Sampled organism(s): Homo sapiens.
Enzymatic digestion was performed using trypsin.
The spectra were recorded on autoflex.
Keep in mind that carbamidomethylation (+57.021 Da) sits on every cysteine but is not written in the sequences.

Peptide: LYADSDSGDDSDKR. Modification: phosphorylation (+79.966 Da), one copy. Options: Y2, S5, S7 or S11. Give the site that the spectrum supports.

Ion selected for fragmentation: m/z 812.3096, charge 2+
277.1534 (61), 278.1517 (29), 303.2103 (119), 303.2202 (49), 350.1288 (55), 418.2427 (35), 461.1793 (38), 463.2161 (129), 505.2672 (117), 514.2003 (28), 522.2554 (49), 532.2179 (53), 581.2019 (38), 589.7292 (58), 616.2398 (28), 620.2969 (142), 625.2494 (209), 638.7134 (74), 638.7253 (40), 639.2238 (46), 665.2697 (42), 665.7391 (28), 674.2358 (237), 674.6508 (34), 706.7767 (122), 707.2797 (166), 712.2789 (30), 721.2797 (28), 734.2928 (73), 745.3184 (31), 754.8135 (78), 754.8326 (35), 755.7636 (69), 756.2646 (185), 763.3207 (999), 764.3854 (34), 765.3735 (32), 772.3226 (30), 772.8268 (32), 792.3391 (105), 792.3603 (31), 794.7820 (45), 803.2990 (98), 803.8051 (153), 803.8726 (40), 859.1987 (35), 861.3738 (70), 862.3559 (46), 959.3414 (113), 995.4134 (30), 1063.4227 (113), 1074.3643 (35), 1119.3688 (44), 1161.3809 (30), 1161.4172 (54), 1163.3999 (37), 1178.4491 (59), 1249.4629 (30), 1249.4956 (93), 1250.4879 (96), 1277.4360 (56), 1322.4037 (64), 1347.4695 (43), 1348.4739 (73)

A modification at S7 accounts for b6 at 665.2697, y8 at 959.3414 and y9 at 1074.3643, whereas one at S5 does not. With the modification on S7 there is a fit to y4 at 505.2672, y5 at 620.2969 and y7 at 792.3391; with it on S11 there is not. S7 accounts for b4 at 463.2161, y12²⁺ at 674.2358 and y8 at 959.3414, which Y2 cannot do. The modification is on S7: LYADSDS(+79.97)GDDSDKR.

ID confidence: confident
Ion assignments: 277.1534 [b2], 303.2103 [y2], 418.2427 [y3], 463.2161 [b4], 505.2672 [y4], 532.2179 [y10-H3PO4²⁺], 581.2019 [y10²⁺], 589.7292 [y11-H3PO4²⁺], 620.2969 [y5], 625.2494 [y12-H3PO4²⁺], 638.7253 [y11²⁺], 639.2238 [y11²⁺+i], 665.2697 [b6], 674.2358 [y12²⁺], 706.7767 [y13-H3PO4²⁺], 707.2797 [y13-H3PO4²⁺+i], 734.2928 [b7-H3PO4], 755.7636 [y13²⁺], 763.3207 [precursor-H3PO4²⁺], 792.3391 [y7], 803.2990 [precursor-H2O²⁺], 803.8051 [precursor-NH3²⁺], 861.3738 [y8-H3PO4], 959.3414 [y8], 1063.4227 [y10-H3PO4], 1074.3643 [y9], 1119.3688 [b10], 1161.4172 [y10], 1178.4491 [y11-H3PO4], 1249.4956 [y12-H3PO4], 1347.4695 [y12]